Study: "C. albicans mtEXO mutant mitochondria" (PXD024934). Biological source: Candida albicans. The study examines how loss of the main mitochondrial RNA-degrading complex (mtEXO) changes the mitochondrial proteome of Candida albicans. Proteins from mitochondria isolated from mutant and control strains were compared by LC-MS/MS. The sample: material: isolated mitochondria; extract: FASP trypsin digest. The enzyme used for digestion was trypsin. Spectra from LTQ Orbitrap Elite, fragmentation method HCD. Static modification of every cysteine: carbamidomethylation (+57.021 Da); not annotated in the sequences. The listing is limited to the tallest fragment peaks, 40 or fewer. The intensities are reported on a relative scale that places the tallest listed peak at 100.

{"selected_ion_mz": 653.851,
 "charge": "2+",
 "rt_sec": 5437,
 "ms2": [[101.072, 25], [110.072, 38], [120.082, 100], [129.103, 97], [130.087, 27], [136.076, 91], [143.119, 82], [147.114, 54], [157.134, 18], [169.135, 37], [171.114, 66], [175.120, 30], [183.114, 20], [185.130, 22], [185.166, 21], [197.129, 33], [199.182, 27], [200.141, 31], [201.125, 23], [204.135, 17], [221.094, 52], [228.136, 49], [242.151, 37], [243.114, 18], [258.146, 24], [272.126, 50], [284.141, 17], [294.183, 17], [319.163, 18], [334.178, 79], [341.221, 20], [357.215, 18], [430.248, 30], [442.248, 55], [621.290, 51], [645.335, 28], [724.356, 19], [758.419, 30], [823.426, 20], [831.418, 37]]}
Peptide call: VGDIVVYEIDGK
Assignment confidence: confident, 99%
Lower-ranked matches: nothing close
PTMs: none
Bonds covered: 6 of 11
Source protein: Signal peptidase complex catalytic subunit SEC11 (SEC11, Q5A869)
Taxon: Candida albicans
Explained peaks: a2 = 129.103, y1-NH3 = 130.087, imm Y = 136.076, y1 = 147.114, y2 = 204.135, b3 = 272.126, y3 = 319.163, parent-NH3++ = 645.335, y6 = 724.356, y7 = 823.426